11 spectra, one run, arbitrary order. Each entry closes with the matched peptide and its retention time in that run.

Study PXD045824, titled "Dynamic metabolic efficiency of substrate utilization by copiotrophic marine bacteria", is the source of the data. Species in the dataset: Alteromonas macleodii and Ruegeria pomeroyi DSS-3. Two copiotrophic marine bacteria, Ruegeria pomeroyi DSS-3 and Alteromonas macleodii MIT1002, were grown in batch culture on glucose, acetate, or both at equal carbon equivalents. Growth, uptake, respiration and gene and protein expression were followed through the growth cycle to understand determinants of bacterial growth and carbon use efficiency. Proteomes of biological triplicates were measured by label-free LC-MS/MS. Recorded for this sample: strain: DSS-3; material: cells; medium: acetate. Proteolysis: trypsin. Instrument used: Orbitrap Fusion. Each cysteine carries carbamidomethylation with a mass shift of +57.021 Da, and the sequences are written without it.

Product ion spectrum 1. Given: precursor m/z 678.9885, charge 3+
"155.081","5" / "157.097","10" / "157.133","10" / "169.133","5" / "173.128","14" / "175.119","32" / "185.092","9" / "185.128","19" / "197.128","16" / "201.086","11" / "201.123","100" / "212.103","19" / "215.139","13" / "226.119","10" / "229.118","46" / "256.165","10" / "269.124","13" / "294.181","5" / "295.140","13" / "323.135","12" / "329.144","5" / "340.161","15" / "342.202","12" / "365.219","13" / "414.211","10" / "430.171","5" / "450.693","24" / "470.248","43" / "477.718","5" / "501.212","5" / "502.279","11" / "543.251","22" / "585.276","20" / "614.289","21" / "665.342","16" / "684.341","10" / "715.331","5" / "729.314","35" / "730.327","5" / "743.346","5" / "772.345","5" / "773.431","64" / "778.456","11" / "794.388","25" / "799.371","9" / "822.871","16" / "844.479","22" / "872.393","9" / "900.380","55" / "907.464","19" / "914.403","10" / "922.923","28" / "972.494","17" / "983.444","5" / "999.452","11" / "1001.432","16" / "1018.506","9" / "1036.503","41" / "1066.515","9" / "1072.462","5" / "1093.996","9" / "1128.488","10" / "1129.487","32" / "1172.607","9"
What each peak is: 294.181 -> y2 +FK, 365.219 -> y3 +A, 502.279 -> y4 +H, 665.342 -> y5 +Y, 794.388 -> y6 +E, 907.464 -> y7 +I, 1036.503 -> y8 +E, 414.211 -> b4, 543.251 -> b5 +E, 614.289 -> b6 +A, 729.314 -> b7 +D, 900.380 -> b9 +NG, 450.693 -> b9 2+, 999.452 -> b10 +V, 1128.488 -> b11 +E, 1018.506 -> y8-H2O, 430.171 -> internal-EYH, 501.212 -> internal-EYHA
Candidates, best first: {"DRAAEADNGVEIEYHAFK": "99%"}
Probably co-isolated: DIISPNGAVSITDGNKGASDDVDGHTR, charge 4, m/z 678.58; its peaks: 175.119 -> y1, 229.118 -> b2, 342.202 -> b3, 470.248 -> y4, 585.276 -> y5, 684.341 -> y6, 799.371 -> y7, 1001.432 -> y9, 1072.462 -> y10, 1129.487 -> y11
RT: 73.7 min

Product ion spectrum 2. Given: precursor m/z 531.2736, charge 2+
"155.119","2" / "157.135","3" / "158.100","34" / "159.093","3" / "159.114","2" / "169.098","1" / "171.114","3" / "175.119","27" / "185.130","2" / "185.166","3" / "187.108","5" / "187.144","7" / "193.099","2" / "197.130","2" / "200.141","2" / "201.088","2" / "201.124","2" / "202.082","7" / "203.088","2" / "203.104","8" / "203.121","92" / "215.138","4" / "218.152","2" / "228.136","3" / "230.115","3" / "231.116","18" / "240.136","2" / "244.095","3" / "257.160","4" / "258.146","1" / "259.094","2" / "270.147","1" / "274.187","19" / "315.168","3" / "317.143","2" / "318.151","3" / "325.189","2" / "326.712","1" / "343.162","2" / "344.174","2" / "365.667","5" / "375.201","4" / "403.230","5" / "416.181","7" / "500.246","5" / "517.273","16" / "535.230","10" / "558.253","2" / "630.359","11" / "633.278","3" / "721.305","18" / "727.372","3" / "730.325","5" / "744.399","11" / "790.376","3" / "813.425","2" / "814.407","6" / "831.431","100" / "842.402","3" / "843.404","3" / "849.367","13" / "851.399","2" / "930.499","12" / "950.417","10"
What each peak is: 175.119 -> y1 +R, 274.187 -> y2 +V, 403.230 -> y3 +E, 517.273 -> y4 +N, 630.359 -> y5 +I, 744.399 -> y6 +N, 831.431 -> y7 +S, 930.499 -> y8 +V, 231.116 -> b2 +MV, 318.151 -> b3 +S, 257.160 -> y2-NH3, 500.246 -> y4-NH3, 727.372 -> y6-NH3, 813.425 -> y7-H2O, 814.407 -> y7-NH3, 203.121 -> a2, 159.114 -> internal-VS-CO, 169.098 -> internal-VS-H2O, 187.108 -> internal-VS, 200.141 -> internal-NI-CO, 202.082 -> internal-SN, 228.136 -> internal-NI, 244.095 -> internal-NE, 315.168 -> internal-SNI, 343.162 -> internal-NEV
Candidates, best first: {"MVSNINEVR": "99%"}
Probably co-isolated: ITQWCAER, charge 2, m/z 532.25; its peaks: 215.138 -> b2, 375.201 -> y3, 535.230 -> y4, 721.305 -> y5, 849.367 -> y6, 950.417 -> y7
RT: 52.4 min

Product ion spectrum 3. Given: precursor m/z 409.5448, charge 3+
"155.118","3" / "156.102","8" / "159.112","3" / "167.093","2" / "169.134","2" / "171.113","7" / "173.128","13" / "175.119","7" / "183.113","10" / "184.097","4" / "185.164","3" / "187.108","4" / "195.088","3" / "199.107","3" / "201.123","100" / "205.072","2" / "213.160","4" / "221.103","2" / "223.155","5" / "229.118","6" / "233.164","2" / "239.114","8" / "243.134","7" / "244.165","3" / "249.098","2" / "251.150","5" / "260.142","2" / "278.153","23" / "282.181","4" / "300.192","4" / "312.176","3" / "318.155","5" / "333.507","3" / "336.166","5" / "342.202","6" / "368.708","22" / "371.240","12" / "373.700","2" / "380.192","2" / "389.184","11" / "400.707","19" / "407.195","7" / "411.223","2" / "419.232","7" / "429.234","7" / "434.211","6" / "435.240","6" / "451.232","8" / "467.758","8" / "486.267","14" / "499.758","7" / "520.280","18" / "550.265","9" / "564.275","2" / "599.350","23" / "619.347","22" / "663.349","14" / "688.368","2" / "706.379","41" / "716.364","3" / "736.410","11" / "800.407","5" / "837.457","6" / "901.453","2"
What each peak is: 175.119 -> y1 +R, 435.240 -> y3 +LM[Oxidation], 550.265 -> y4 +D, 663.349 -> y5 +L, 800.407 -> y6 +H, 400.707 -> y6 2+, 901.453 -> y7 +T, 451.232 -> y7 2+, 499.758 -> y8 2+ +P, 333.507 -> y8 3+, 229.118 -> b2 +DL, 564.275 -> b5 +PTH, 371.240 -> y3-CH4SO, 486.267 -> y4-CH4SO, 599.350 -> y5-CH4SO, 736.410 -> y6-CH4SO, 368.708 -> y6-CH4SO 2+, 837.457 -> y7-CH4SO, 419.232 -> y7-CH4SO 2+, 467.758 -> y8-CH4SO 2+, 201.123 -> a2, 318.155 -> internal-PTH-H2O, 336.166 -> internal-PTH, 342.202 -> internal-LDL
Candidates, best first: {"DLPTHLDLM[Oxidation]R": "99%"}
Probably co-isolated: LSVLEMK, charge 2, m/z 410.23; its peaks: 278.153 -> y2, 300.192 -> b3, 407.195 -> y3, 520.280 -> y4, 619.347 -> y5, 706.379 -> y6
RT: 73.8 min

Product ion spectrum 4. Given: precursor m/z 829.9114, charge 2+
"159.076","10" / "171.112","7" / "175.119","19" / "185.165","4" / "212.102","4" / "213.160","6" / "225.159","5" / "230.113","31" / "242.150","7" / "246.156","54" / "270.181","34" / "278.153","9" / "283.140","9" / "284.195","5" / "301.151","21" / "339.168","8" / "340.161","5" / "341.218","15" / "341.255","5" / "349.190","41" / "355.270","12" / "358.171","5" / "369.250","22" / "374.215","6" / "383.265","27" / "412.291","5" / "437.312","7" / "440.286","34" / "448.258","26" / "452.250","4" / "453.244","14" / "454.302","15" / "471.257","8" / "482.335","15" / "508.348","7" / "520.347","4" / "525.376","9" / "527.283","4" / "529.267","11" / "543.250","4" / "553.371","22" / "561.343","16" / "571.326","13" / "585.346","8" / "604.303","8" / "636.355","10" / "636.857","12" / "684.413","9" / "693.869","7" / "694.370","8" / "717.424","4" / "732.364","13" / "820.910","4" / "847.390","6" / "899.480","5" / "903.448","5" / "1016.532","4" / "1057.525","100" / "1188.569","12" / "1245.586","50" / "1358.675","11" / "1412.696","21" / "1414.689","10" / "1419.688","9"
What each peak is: 175.119 -> y1 +R, 374.215 -> y3 +AQ, 604.303 -> y5 +TE, 732.364 -> y6 +Q, 847.390 -> y7 +D, 1057.525 -> y9 +PL, 529.267 -> y9 2+, 1188.569 -> y10 +M, 1245.586 -> y11 +G, 1358.675 -> y12 +L, 159.076 -> b2 +SA, 230.113 -> b3 +A, 301.151 -> b4 +A, 471.257 -> b6 +LG, 1412.696 -> y13-NH3, 212.102 -> b3-H2O, 283.140 -> b4-H2O, 453.244 -> b6-H2O, 820.910 -> precursor-H2O 2+, 242.150 -> internal-ALG
Candidates, best first: {"SAAALGMPLDQTEAQR": "99%"}
RT: 76.6 min

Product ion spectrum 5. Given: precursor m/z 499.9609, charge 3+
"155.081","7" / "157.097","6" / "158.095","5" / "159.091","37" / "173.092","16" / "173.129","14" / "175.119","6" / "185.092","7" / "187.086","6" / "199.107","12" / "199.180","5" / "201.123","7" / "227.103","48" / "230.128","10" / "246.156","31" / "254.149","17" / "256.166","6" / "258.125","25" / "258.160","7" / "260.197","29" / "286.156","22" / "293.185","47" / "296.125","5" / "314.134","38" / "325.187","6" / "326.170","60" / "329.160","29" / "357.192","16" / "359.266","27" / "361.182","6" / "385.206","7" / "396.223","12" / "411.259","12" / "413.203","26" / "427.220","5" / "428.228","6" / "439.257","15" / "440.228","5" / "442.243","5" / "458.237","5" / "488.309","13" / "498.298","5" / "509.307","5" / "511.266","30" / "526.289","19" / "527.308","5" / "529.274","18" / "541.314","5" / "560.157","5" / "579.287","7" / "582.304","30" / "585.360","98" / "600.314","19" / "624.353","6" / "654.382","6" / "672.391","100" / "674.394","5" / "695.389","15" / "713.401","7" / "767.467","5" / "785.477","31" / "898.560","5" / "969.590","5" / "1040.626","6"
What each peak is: 260.197 -> y2 +LK, 359.266 -> y3 +V, 488.309 -> y4 +E, 585.360 -> y5 +P, 293.185 -> y5 2+, 672.391 -> y6 +S, 785.477 -> y7 +L, 898.560 -> y8 +L, 969.590 -> y9 +A, 1040.626 -> y10 +A, 173.092 -> b2 +AT, 458.237 -> b4 +VW, 529.274 -> b5 +A, 600.314 -> b6 +A, 713.401 -> b7 +L, 654.382 -> y6-H2O, 767.467 -> y7-H2O, 155.081 -> b2-H2O, 254.149 -> b3-H2O, 440.228 -> b4-H2O, 511.266 -> b5-H2O, 582.304 -> b6-H2O, 695.389 -> b7-H2O, 157.097 -> internal-SP-CO, 173.129 -> internal-TV-CO, 185.092 -> internal-SP, 199.107 -> internal-PE-CO, 201.123 -> internal-TV, 227.103 -> internal-PE, 230.128 -> internal-WA-CO, 256.166 -> internal-AAL, 258.125 -> internal-WA, 258.160 -> internal-VW-CO, 286.156 -> internal-VW, 296.125 -> internal-SPE-H2O, 314.134 -> internal-SPE, 326.170 -> internal-PEV, 329.160 -> internal-WAA, 357.192 -> internal-VWA, 411.259 -> internal-LLSP, 413.203 -> internal-SPEV, 427.220 -> internal-LSPE, 428.228 -> internal-VWAA, 439.257 -> internal-PEVL, 442.243 -> internal-WAAL, 159.091 -> immonium W
Candidates, best first: {"ATVWAALLSPEVLK": "99%"}
RT: 131.2 min

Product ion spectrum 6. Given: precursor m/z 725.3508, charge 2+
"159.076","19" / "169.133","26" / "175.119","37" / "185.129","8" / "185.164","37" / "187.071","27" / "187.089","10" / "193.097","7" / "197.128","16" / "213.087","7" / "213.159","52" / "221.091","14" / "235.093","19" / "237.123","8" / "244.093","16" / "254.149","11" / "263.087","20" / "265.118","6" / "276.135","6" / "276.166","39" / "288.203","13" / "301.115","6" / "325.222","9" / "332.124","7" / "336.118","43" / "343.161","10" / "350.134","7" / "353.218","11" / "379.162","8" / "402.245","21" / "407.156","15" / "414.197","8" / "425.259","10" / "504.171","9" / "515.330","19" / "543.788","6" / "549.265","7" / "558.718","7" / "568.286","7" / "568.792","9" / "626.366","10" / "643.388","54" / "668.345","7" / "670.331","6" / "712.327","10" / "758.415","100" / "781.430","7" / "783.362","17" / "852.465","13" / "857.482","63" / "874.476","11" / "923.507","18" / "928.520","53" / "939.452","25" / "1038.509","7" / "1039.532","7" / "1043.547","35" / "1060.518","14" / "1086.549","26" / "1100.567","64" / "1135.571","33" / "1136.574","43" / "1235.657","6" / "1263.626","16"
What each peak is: 175.119 -> y1 +R, 288.203 -> y2 +I, 402.245 -> y3 +N, 515.330 -> y4 +L, 643.388 -> y5 +Q, 758.415 -> y6 +D, 857.482 -> y7 +V, 928.520 -> y8 +A, 1043.547 -> y9 +D, 1100.567 -> y10 +G, 1263.626 -> y11 +Y, 187.071 -> b2 +GE, 350.134 -> b3 +Y, 407.156 -> b4 +G, 626.366 -> y5-NH3, 332.124 -> b3-H2O, 504.171 -> b5-H2O, 159.076 -> a2, 379.162 -> a4, 193.097 -> internal-YG-CO, 221.091 -> internal-YG, 244.093 -> internal-DQ, 336.118 -> internal-YGD, 343.161 -> internal-VDQ, 414.197 -> internal-AVDQ
Candidates, best first: {"GEYGDAVDQLNIR": "99%"}
Probably co-isolated: VIVPVGVAYGTDTR, charge 2, m/z 723.90; its peaks: 213.159 -> b2, 276.166 -> y2, 549.265 -> y5, 712.327 -> y6, 783.362 -> y7, 939.452 -> y9, 1135.571 -> y11
RT: 81.5 min

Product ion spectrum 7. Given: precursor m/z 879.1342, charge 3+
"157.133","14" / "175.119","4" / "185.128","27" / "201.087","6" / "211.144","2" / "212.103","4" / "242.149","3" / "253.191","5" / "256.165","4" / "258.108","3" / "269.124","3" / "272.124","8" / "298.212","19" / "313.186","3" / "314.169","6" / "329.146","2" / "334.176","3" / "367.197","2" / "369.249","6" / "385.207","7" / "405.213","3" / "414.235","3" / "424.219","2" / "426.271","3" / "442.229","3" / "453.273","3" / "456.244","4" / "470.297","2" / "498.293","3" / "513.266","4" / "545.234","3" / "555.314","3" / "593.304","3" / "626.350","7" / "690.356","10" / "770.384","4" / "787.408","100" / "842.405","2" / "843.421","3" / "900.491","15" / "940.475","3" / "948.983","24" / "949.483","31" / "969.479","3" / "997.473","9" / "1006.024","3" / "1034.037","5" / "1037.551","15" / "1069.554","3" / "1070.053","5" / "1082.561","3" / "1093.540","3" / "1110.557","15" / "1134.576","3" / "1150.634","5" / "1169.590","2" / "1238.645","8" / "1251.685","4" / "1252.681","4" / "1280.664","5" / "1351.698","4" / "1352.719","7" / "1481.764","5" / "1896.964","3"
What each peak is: 175.119 -> y1 +R, 593.304 -> y5, 690.356 -> y6 +P, 787.408 -> y7 +P, 900.491 -> y8 +L, 1037.551 -> y9 +H, 1150.634 -> y10 +L, 1251.685 -> y11 +T, 1352.719 -> y12 +T, 1481.764 -> y13 +E, 1896.964 -> y17, 948.983 -> y17 2+, 1034.037 -> y19 2+ +GL, 1069.554 -> y20 2+ +A, 1169.590 -> y22 2+ +AE, 185.128 -> b2 +AL, 298.212 -> b3 +L, 369.249 -> b4 +A, 498.293 -> b5 +E, 626.350 -> b7 +AG, 770.384 -> y7-NH3, 940.475 -> y17-NH3 2+, 157.133 -> a2, 470.297 -> a5, 201.087 -> internal-AE, 211.144 -> internal-LP, 212.103 -> internal-PN, 242.149 -> internal-AGL, 258.108 -> internal-EAG, 269.124 -> internal-PNG, 272.124 -> internal-AEA, 314.169 -> internal-LAE, 329.146 -> internal-AEAG, 385.207 -> internal-LAEA, 545.234 -> internal-PNGFE, 949.483 -> y17 2+ 13C, 1070.053 -> y20 2+ 13C, 1252.681 -> y11 13C
Candidates, best first: {"ALLAEAGLPNGFETTLHLPPPSYAR": "99%"}
RT: 117.1 min

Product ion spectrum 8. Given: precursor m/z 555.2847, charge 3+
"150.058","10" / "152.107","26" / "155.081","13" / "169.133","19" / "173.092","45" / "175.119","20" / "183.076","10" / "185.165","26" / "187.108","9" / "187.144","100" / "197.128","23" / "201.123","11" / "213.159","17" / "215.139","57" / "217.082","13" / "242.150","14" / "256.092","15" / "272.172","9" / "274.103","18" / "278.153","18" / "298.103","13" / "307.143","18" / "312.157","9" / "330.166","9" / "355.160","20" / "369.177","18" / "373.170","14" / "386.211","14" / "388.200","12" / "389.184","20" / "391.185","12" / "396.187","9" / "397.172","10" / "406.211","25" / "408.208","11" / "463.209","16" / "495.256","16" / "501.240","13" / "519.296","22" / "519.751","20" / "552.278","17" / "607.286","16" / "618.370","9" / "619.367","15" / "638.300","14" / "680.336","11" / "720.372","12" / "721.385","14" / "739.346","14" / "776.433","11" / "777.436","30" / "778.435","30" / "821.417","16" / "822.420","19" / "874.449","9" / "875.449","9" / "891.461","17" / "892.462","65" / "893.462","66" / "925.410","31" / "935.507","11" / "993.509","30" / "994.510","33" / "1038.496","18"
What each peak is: 175.119 -> y1 +R, 272.172 -> y2 +P, 386.211 -> y3 +N, 501.240 -> y4 +D, 638.300 -> y5 +H, 739.346 -> y6 +T, 925.410 -> y8 +GE, 463.209 -> y8 2+, 1038.496 -> y9 +L, 519.751 -> y9 2+, 183.076 -> b2-NH3, 298.103 -> b3-NH3, 396.187 -> b4-H2O, 397.172 -> b4-NH3, 495.256 -> b5-H2O
Candidates, best first: {"QADVVILGETHDNPR": "99%"}
RT: 64.8 min

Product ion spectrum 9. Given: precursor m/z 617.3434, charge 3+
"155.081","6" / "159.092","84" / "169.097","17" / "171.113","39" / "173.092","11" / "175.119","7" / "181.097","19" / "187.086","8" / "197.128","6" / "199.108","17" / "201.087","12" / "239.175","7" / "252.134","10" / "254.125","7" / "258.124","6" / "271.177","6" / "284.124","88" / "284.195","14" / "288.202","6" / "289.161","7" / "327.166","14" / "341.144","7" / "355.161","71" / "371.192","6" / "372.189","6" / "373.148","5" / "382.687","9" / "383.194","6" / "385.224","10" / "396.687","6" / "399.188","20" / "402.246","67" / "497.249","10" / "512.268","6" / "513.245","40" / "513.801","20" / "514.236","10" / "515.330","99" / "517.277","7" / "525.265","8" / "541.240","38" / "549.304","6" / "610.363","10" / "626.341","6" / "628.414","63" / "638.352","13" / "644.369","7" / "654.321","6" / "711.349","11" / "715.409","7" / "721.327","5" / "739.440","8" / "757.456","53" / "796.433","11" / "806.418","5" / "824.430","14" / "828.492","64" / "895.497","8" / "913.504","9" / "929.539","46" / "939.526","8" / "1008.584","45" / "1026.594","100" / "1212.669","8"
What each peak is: 288.202 -> y2 +RL, 402.246 -> y3 +N, 515.330 -> y4 +L, 628.414 -> y5 +L, 757.456 -> y6 +E, 828.492 -> y7 +A, 929.539 -> y8 +T, 1026.594 -> y9 +P, 513.801 -> y9 2+, 1212.669 -> y10 +W, 171.113 -> b2 +LG, 284.195 -> b3 +L, 638.352 -> b7, 824.430 -> b8 +W, 271.177 -> y2-NH3, 385.224 -> y3-NH3, 739.440 -> y6-H2O, 1008.584 -> y9-H2O, 549.304 -> b6-H2O, 806.418 -> b8-H2O, 796.433 -> a8, 155.081 -> internal-TA-H2O, 169.097 -> internal-PA, 173.092 -> internal-TA, 181.097 -> internal-PT-H2O, 199.108 -> internal-PT, 201.087 -> internal-AE, 258.124 -> internal-AW, 284.124 -> internal-PAD, 355.161 -> internal-PADA, 373.148 -> internal-DAW, 399.188 -> internal-PTAE, 512.268 -> internal-PTAEL, 541.240 -> internal-PADAW, 159.092 -> immonium W
Candidates, best first: {"LGLPADAWPTAELLNRL": "99%"}
RT: 138.6 min

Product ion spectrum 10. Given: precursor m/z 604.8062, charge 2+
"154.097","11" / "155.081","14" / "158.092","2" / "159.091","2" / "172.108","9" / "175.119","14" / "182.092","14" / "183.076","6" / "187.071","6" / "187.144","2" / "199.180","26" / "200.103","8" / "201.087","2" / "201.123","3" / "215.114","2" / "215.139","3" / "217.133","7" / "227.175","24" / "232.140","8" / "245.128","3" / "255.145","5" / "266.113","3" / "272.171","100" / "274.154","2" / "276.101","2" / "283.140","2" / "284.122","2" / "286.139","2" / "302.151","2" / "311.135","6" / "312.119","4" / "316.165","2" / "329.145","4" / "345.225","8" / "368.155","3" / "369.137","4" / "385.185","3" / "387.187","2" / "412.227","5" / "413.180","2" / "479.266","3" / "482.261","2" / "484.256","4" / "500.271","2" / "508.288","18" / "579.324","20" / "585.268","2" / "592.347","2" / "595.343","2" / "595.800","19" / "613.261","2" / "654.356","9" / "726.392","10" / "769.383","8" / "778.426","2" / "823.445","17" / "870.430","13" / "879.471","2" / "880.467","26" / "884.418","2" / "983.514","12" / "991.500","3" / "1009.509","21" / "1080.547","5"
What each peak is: 175.119 -> y1 +R, 232.140 -> y2 +G, 345.225 -> y3 +L, 508.288 -> y4 +Y, 579.324 -> y5 +A, 726.392 -> y6 +F, 823.445 -> y7 +P, 412.227 -> y7 2+, 880.467 -> y8 +G, 1009.509 -> y9 +E, 1080.547 -> y10 +A, 200.103 -> b2 +QA, 329.145 -> b3 +E, 158.092 -> y1-NH3, 215.114 -> y2-NH3, 991.500 -> y9-H2O, 182.092 -> b2-H2O, 183.076 -> b2-NH3, 311.135 -> b3-H2O, 312.119 -> b3-NH3, 368.155 -> b4-H2O, 369.137 -> b4-NH3, 613.261 -> b6-NH3, 172.108 -> a2, 595.800 -> precursor-H2O 2+, 155.081 -> internal-GP, 187.071 -> internal-EG, 201.087 -> internal-AE, 217.133 -> internal-PF-CO, 245.128 -> internal-PF, 266.113 -> internal-EGP-H2O, 284.122 -> internal-EGP, 302.151 -> internal-GPF, 316.165 -> internal-PFA
Candidates, best first: {"QAEGPFAYLGR": "99%"}
Probably co-isolated: LLLTDGLPDPR, charge 2, m/z 605.34; its peaks: 227.175 -> b2, 272.171 -> y2, 654.356 -> y6, 769.383 -> y7, 870.430 -> y8, 983.514 -> y9
RT: 94.9 min

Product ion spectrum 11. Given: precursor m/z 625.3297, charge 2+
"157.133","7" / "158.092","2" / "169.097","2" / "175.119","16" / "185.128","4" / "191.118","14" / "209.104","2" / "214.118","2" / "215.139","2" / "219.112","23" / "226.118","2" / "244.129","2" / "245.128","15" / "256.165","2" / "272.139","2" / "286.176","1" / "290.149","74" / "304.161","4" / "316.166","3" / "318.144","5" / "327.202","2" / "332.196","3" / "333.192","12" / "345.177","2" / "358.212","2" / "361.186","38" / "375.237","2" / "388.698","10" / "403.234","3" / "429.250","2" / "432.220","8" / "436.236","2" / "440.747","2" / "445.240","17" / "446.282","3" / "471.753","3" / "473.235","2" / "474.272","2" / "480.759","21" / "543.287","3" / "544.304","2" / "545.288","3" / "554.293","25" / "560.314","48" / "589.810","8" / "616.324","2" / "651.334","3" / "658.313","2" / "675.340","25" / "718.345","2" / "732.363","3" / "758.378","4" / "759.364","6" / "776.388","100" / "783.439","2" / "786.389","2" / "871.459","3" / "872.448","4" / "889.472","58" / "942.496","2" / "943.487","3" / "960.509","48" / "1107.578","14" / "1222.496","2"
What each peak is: 175.119 -> y1 +R, 304.161 -> y2 +E, 432.220 -> y3 +Q, 560.314 -> y4 +K, 675.340 -> y5 +D, 776.388 -> y6 +T, 388.698 -> y6 2+, 889.472 -> y7 +I, 445.240 -> y7 2+, 960.509 -> y8 +A, 480.759 -> y8 2+, 1107.578 -> y9 +F, 554.293 -> y9 2+, 589.810 -> y10 2+ +A, 290.149 -> b3 +AAF, 361.186 -> b4 +A, 474.272 -> b5 +I, 158.092 -> y1-NH3, 543.287 -> y4-NH3, 658.313 -> y5-NH3, 758.378 -> y6-H2O, 759.364 -> y6-NH3, 871.459 -> y7-H2O, 872.448 -> y7-NH3, 436.236 -> y7-H2O 2+, 942.496 -> y8-H2O, 943.487 -> y8-NH3, 471.753 -> y8-H2O 2+, 545.288 -> y9-H2O 2+, 272.139 -> b3-H2O, 333.192 -> a4, 616.324 -> precursor-H2O 2+, 157.133 -> internal-AI-CO, 185.128 -> internal-AI, 191.118 -> internal-AF-CO, 215.139 -> internal-IT, 219.112 -> internal-AF, 244.129 -> internal-DK, 286.176 -> internal-AIT, 332.196 -> internal-FAI, 345.177 -> internal-TDK, 403.234 -> internal-AFAI, 473.235 -> internal-TDKQ
Candidates, best first: {"AAFAITDKQER": "99%"}
RT: 49.9 min